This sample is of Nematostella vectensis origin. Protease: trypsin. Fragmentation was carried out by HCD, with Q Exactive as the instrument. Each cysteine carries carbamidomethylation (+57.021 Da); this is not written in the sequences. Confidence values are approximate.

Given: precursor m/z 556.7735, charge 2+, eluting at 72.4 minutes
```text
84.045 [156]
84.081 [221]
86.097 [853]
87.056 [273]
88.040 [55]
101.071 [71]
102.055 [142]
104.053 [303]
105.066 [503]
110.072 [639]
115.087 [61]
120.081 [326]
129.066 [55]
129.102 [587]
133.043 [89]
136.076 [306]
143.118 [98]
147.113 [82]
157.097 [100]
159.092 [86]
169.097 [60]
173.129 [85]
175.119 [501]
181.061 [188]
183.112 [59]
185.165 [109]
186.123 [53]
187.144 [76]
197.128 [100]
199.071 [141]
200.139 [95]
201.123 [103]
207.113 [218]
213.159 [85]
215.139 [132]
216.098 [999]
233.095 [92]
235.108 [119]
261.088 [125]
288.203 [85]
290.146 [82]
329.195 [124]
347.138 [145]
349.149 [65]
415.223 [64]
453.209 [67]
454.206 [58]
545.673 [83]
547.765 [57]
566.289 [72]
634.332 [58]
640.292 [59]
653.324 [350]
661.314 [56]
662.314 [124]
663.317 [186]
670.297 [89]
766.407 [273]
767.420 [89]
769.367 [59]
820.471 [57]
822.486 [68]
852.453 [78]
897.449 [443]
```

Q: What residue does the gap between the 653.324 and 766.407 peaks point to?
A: Gap: 113.083 | Match: leucine or isoleucine (L/I) | Residue mass: 113.084

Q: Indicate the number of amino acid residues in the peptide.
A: The peptide has 9 residues.

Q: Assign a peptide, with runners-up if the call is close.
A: SQMLSYIDR, probability 99%

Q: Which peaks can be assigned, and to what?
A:
84.045  imm(Q-NH3)
86.097  imm(L/I)
88.040  imm(D)
101.071  imm(Q)
104.053  imm(M)
136.076  imm(Y)
173.129  internal-LS-CO
175.119  y1
183.112  internal-LS-H2O
199.071  b2-NH3
201.123  internal-LS
216.098  b2
290.146  y2
347.138  b3
547.765  parent-H2O^2
566.289  y4
653.324  y5
766.407  y6
897.449  y7

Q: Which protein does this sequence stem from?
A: DNA replication licensing factor MCM7 (MCM7, A7SEF9), residues 388 to 396.

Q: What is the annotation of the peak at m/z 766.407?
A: m/z 766.407 is assigned as y6, that is, the last 6 residues (LSYIDR), charge 1+.